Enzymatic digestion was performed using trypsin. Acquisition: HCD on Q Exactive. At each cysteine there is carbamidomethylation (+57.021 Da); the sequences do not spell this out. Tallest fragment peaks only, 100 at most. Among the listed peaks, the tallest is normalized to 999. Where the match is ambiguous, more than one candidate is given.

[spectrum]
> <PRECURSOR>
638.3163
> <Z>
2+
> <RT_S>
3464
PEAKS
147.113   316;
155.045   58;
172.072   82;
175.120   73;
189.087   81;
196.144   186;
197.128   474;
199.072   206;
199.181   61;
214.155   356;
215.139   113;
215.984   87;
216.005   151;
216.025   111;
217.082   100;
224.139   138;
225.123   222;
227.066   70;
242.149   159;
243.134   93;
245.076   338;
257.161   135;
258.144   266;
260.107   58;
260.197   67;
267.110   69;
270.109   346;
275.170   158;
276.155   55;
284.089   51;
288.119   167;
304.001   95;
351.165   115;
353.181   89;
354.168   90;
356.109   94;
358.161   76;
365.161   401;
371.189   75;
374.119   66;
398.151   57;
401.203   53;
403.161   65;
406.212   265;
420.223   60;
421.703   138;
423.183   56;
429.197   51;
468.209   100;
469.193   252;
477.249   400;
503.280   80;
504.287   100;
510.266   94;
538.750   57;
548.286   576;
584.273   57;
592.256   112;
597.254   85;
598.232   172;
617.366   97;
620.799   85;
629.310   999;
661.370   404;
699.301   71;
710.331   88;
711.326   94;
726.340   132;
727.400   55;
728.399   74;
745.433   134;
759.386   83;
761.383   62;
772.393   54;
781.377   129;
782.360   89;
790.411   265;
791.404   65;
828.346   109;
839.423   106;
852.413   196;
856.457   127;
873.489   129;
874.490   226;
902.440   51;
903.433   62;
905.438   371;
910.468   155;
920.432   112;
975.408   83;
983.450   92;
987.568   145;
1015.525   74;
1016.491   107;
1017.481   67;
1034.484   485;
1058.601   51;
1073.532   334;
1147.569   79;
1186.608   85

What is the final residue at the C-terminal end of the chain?
Lysine (K).

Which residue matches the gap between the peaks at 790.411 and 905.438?
For a gap of 115.027, the match is aspartate (D), with residue mass 115.027.

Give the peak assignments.
147.11 is y1+, 214.16 is a2+, 215.14 is LE-CO internal, 217.08 is ED-CO internal, 224.14 is b2-H2O+, 225.12 is b2-NH3+, 227.07 is ED-H2O internal, 242.15 is b2+, 243.13 is LE internal, 245.08 is ED internal, 257.16 is y2-H2O+, 258.14 is y2-NH3+, 260.11 is MQ internal, 275.17 is y2+, 353.18 is b3-H2O+, 354.17 is b3-NH3+, 356.11 is EDE-H2O internal, 358.16 is LED internal, 371.19 is b3+, 374.12 is EDE internal, 406.21 is y3+, 429.20 is DELA internal, 468.21 is b4-H2O+, 469.19 is b4-NH3+, 477.25 is y4+, 548.29 is y5+, 597.25 is b5-H2O+, 598.23 is b5-NH3+, 629.31 is prec-H2O++, 661.37 is y6+, 710.33 is b6-H2O+, 711.33 is b6-NH3+, 772.39 is y7-H2O+, 781.38 is b7-H2O+, 782.36 is b7-NH3+, 790.41 is y7+, 852.41 is b8-H2O+, 905.44 is y8+, 983.45 is b9-H2O+, 1034.48 is y9+, 1147.57 is y10+

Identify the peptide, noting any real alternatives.
#1 QLEDELAAMQK: almost certain, 99%
Probable co-eluting peptide: HEMPPHIYAITDTAYR, 3+, precursor 638.98. Ions: 175.12 is y1+, 267.11 is b2+, 398.15 is b3+, 510.27 is y4+, 592.26 is b5+, 726.34 is y6+, 839.42 is y7+, 910.47 is y8+, 1073.53 is y9+, 1186.61 is y10+